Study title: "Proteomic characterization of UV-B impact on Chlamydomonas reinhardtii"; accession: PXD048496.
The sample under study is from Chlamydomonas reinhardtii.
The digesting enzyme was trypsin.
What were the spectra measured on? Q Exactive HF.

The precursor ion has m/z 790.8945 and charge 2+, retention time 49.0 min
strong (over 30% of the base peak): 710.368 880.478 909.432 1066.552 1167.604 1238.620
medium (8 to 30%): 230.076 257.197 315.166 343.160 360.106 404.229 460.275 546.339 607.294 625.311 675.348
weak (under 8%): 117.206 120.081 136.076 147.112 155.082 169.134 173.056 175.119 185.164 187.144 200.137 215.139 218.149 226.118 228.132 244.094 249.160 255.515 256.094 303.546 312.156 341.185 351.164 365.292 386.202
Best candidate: DGGLATGEGLSYLEAK
Confidence in the match: 99%
Modifications: none
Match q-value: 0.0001
Protein match: Sas10 C-terminal domain-containing protein (CHLRE_09g394399v5, A0A2K3DEF5)
Location: 295-310
Precursor neutral mass: 1579.774 Da
Stretches of unproven order: D1-G2, A5-T6, G7-E8, G9-L10, S11-Y12, L13-E14
Peak identities: 1066.552 y10, 710.368 y6, 880.478 y8, 1238.620 y12, 230.076 b3, 343.160 b4, 460.275 y4, 315.166 a4, 136.076 Y immonium, 218.149 y2, 244.094 internal GEG, 147.112 y1, 228.132 internal GGL, 173.056 b2